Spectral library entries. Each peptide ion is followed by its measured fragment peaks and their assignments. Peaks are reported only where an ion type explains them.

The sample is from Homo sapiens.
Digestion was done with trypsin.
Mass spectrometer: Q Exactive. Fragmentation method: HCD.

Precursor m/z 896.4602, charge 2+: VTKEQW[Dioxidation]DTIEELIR
(101.0712, 0.05) [Imm-Q];(173.1284, 0.16) [a2];(175.1188, 0.33) [y1];(201.1233, 0.12) [b2];(212.1393, 0.06) [int. TK-H2O]
(230.1497, 0.28) [int. TK];(240.1343, 0.09) [int. KE-H2O];(258.1443, 0.05) [int. KE];(288.2022, 0.09) [y2];(329.2172, 0.09) [b3]
(341.1822, 0.02) [int. TKE-H2O];(359.1929, 0.05) [int. TKE];(386.2043, 0.04) [int. KEQ];(401.2858, 0.15) [y3];(440.2502, 0.13) [b4-H2O]
(458.2598, 0.30) [b4];(530.3281, 0.19) [y4];(568.3112, 0.02) [b5-H2O];(586.3176, 0.09) [b5];(659.3716, 0.24) [y5]
(772.4536, 0.13) [y6];(787.3956, 0.05) [y12-H2O++];(787.8911, 0.13) [y12-NH3++];(796.3994, 1.00) [y12++];(837.9150, 0.07) [y13-H2O++]
(838.4121, 0.10) [y13-NH3++];(846.9231, 0.55) [y13++];(873.5026, 0.40) [y7];(887.4497, 0.19) [precursor-H2O++];(887.9465, 0.27) [precursor-NH3++]
(919.4160, 0.05) [b7];(988.5281, 0.36) [y8];(1105.5491, 0.05) [a9];(1133.5509, 0.04) [b9];(1189.5740, 0.23) [y9-NH3]
(1206.5967, 0.44) [y9];(1316.6434, 0.08) [y10-H2O];(1317.6333, 0.19) [y10-NH3];(1334.6556, 0.63) [y10];(1445.6880, 0.19) [y11-H2O]
(1463.6978, 0.99) [y11];(1591.7914, 0.11) [y12];(1617.7965, 0.05) [b13]
How sure: 90%

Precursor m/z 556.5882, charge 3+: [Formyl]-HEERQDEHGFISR
(102.0550, 0.03) [Imm-E];(110.0714, 0.77) [Imm-H];(112.0868, 0.03) [Imm-R-NH3];(120.0806, 0.03) [Imm-F];(138.0658, 0.03) [a1]
(158.0924, 0.03) [y1-NH3];(166.0609, 0.19) [b1];(175.1188, 0.28) [y1];(195.0873, 0.03) [int. HG];(245.1244, 0.05) [y2-NH3]
(262.1517, 0.06) [y2];(267.1083, 0.14) [a2];(295.1031, 0.08) [b2];(358.2080, 0.02) [y3-NH3];(358.6949, 0.30) [y6++]
(375.2346, 0.10) [y3];(403.1640, 0.10) [b6-H2O++];(412.1686, 0.11) [b6++];(414.2104, 0.15) [y7-H2O++];(423.2159, 0.11) [y7++]
(424.1458, 0.02) [b3];(458.5556, 0.04) [y11+++];(467.6853, 0.03) [b7-H2O++];(476.6906, 0.09) [b7++];(522.3021, 0.17) [y4]
(529.2335, 0.04) [int. ERQD];(536.2100, 0.03) [b8-H2O++];(545.2195, 0.08) [b8++];(550.5840, 0.45) [precursor-H2O+++];(561.3137, 0.02) [y5-H2O]
(562.2970, 0.02) [y5-NH3];(564.7266, 0.04) [b9-H2O++];(573.7304, 0.18) [b9++];(579.3236, 1.00) [y5];(580.2443, 0.03) [b4]
(622.8093, 0.08) [y10++];(647.2643, 0.07) [b10++];(678.3184, 0.04) [y11-H2O++];(687.3309, 0.17) [y11++];(703.8087, 0.02) [b11++]
(708.3060, 0.02) [b5];(716.3818, 0.17) [y6];(742.8487, 0.04) [y12-H2O++];(743.3420, 0.05) [y12-NH3++];(751.8509, 0.19) [y12++]
(795.3353, 0.03) [a6];(805.3196, 0.03) [b6-H2O];(806.3040, 0.04) [b6-NH3];(823.3303, 0.52) [b6];(827.4170, 0.04) [y7-H2O]
(845.4244, 0.07) [y7];(924.3783, 0.11) [a7];(952.3733, 0.47) [b7];(960.4484, 0.03) [y8]
How sure: 90%